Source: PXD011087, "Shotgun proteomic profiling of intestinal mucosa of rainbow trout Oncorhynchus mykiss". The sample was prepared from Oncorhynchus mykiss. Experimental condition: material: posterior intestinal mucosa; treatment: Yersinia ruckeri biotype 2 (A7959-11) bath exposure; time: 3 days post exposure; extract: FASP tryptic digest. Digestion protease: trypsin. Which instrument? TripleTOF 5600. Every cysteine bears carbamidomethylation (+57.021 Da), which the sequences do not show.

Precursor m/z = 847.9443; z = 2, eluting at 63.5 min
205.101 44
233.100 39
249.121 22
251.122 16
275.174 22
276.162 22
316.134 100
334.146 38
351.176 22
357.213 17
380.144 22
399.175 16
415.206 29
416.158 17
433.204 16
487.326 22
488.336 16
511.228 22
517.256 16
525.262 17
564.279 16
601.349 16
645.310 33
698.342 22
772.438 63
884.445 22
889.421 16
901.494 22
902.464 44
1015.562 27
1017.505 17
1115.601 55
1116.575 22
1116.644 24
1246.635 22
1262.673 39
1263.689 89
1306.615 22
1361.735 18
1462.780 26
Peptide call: TMTVFTLENGNLVQK
ID confidence: near certain
Formula: C74H123N19O24S | Theoretical neutral mass: 1693.8709 Da | Error: +1.9 ppm | Explained intensity: 46% | Observed mass: 1693.874 Da | Order not shown by the fragments: T1-M2, T6-E8, N9-N11, L12-V13, Q14-K15
Identified fragments:
b3-H2O	316.134
y7	772.438
y10	1115.601
a2	205.101
y11	1262.673
b3	334.146
b4-H2O	415.206
y13	1462.780
y8-NH3	884.445
internal FT	249.121
y2	275.174
y4	487.326
y12	1361.735
y3-NH3	357.213
b4	433.204